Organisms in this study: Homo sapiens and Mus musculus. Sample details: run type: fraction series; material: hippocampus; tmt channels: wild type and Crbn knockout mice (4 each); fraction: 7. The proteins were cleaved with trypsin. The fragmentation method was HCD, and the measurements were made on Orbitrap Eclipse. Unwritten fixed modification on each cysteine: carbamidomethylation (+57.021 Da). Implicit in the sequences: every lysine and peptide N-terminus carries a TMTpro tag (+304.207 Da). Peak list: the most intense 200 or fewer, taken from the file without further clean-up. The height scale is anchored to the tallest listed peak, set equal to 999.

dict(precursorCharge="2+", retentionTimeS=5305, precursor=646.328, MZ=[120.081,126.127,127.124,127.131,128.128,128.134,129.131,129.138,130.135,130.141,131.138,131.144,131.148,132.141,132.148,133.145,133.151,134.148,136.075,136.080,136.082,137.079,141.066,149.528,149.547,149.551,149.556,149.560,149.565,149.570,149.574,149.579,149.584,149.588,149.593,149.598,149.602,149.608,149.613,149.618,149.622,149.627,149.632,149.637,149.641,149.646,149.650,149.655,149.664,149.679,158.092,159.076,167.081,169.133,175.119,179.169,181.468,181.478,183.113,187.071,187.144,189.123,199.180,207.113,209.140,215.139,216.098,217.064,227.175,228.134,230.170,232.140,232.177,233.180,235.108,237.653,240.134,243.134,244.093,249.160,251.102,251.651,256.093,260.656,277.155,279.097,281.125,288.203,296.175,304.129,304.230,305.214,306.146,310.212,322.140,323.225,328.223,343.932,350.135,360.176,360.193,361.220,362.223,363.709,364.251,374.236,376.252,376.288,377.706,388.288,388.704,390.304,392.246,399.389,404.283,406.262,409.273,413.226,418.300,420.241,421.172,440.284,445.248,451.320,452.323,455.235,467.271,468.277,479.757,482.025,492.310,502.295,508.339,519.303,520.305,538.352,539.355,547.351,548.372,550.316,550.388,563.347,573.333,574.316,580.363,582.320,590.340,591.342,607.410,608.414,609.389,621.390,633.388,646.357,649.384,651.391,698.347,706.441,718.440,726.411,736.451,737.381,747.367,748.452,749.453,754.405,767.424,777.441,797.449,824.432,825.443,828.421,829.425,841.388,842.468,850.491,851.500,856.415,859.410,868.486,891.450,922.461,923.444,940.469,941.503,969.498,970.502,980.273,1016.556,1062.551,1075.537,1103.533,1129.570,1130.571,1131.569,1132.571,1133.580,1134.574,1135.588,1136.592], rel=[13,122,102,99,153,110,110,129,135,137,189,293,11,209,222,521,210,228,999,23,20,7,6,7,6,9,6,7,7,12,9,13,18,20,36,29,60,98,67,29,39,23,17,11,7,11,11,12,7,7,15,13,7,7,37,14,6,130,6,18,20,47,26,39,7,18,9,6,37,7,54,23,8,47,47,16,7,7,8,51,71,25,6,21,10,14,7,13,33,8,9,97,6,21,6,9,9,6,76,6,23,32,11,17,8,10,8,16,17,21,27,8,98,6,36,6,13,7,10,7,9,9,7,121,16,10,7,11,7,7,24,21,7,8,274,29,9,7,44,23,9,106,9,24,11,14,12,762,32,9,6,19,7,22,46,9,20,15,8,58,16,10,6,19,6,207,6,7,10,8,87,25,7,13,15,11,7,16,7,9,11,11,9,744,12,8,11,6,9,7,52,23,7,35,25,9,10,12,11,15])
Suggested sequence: SQAYADYIG (confidence 0.99)
Mods: only the fixed ones; Molecular formula: C52[13C]7H87N11[15N]2O19; Calculated monoisotopic mass: 1290.6417 Da; Explained intensity: 73%; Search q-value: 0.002; Observed mass: 1290.641 Da
Assigned peaks:
189.123,y2+
392.246,b1+
520.305,b2+
591.342,b3+
754.405,b4+
825.443,b5+
940.469,b6+
1103.533,b7+
502.295,b2-H2O+
573.333,b3-H2O+
574.316,b3-NH3+
737.381,b4-NH3+
922.461,b6-H2O+
923.444,b6-NH3+
364.251,a1+
492.310,a2+
563.347,a3+
726.411,a4+
797.449,a5+
1075.537,a7+
159.076,internal AD-CO
187.071,internal AD
207.113,internal AY-CO
235.108,internal AY
249.160,internal YI-CO
251.102,internal DY-CO
277.155,internal YI
279.097,internal DY
306.146,internal AYA
350.135,internal YAD
421.172,internal AYAD
136.075,Imm-Y
305.214,cleaved tag
126.127,reporter ion
127.124,reporter ion
127.131,reporter ion
128.128,reporter ion
128.134,reporter ion
129.131,reporter ion
129.138,reporter ion
130.135,reporter ion
130.141,reporter ion
131.138,reporter ion
131.144,reporter ion
131.148,reporter ion
132.141,reporter ion
132.148,reporter ion
133.145,reporter ion
133.151,reporter ion
134.148,reporter ion
137.079,Imm-Y iso1